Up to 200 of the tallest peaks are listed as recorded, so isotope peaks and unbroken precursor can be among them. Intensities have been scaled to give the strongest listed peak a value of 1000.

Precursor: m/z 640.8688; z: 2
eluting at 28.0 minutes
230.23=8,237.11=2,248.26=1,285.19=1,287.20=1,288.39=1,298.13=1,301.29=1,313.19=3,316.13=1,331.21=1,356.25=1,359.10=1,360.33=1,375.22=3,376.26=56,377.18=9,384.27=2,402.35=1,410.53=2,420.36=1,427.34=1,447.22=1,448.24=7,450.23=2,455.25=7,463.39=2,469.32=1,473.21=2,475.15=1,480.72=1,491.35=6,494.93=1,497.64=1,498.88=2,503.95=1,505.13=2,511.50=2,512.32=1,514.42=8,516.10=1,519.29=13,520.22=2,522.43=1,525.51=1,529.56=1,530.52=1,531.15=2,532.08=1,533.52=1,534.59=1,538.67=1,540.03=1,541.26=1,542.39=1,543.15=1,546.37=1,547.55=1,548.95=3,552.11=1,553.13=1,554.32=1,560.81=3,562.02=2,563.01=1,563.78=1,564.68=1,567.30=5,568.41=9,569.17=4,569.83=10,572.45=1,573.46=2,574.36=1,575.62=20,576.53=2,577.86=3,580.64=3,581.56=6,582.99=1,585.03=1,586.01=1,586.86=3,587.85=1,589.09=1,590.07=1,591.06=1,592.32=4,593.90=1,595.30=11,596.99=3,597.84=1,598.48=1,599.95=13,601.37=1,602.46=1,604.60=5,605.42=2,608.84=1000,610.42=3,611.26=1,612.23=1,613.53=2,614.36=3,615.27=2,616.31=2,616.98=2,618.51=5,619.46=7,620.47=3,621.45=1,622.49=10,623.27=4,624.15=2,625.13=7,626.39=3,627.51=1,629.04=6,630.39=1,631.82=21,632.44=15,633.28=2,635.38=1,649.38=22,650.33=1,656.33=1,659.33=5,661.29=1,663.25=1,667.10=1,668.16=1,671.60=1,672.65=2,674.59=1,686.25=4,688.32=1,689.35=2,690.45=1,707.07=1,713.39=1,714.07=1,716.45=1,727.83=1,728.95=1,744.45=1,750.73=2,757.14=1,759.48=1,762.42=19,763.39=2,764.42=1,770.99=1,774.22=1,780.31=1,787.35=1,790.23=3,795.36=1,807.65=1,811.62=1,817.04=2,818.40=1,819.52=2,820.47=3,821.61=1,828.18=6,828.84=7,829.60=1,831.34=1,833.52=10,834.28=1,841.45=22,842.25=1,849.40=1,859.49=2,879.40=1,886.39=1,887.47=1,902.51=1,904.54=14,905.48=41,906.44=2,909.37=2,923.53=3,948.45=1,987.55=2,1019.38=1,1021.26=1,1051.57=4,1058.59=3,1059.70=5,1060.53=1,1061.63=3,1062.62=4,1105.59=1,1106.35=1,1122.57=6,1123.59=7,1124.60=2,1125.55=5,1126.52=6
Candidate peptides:
1. (tmt)-M(ox)AAIGTDK(tmt), 55%
2. (tmt)-M(ox)AALGTDK(tmt), 35%
Matched peaks for the first candidate: 376.26 (y1), 905.48 (b7), 649.38 (y4), 631.82 (prec-H2O++), 377.18 (y1 M+1), 906.44 (b7 M+1), 650.33 (y4 M+1)

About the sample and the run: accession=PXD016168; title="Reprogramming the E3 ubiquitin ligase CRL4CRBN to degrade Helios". The material is from Homo sapiens. Experimental condition: run type: fraction series; strain: Jurkat; material: cells; health: T-cell acute lymphoblastic leukemia cell line; time: 4 hours; tmt channels: vehicle (DMSO) x3, ALV1 1 µM, ALV2 1 µM; fraction: 7. The proteins were cleaved with trypsin. The instrument was Orbitrap Fusion Lumos, and the fragmentation method was CID. The fragment scans are low resolution (about ±0.5 m/z).